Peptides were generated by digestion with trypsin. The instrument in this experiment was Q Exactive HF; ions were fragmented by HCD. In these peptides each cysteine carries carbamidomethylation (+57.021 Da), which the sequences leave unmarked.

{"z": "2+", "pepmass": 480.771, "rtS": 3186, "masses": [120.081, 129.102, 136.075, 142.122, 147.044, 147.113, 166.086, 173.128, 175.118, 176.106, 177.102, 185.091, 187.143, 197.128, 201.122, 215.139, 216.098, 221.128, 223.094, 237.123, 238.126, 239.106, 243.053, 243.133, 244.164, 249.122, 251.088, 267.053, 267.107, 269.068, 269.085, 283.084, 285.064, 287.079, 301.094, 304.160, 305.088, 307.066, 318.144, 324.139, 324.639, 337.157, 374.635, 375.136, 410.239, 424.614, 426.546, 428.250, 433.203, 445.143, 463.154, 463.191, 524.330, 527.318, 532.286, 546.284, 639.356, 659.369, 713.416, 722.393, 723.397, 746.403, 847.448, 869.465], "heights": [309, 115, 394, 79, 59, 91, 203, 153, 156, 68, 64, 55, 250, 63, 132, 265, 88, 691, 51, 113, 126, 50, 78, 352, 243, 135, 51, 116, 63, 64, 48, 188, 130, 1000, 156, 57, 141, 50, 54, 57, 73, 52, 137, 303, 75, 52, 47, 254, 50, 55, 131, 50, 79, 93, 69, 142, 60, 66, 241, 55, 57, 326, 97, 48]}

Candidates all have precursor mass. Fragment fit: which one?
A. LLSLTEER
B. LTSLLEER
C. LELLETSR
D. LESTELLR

Selected: B, LTSLLEER. Match counts for b and y ions: 4 for A, 8 for B, 3 for C and 3 for D.

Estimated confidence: 99%
Assigned peaks:
mz,ion
175.118,y1
304.160,y2
433.203,y3
546.284,y4
659.369,y5
746.403,y6
847.448,y7
215.139,b2
197.128,b2-H2O
187.143,a2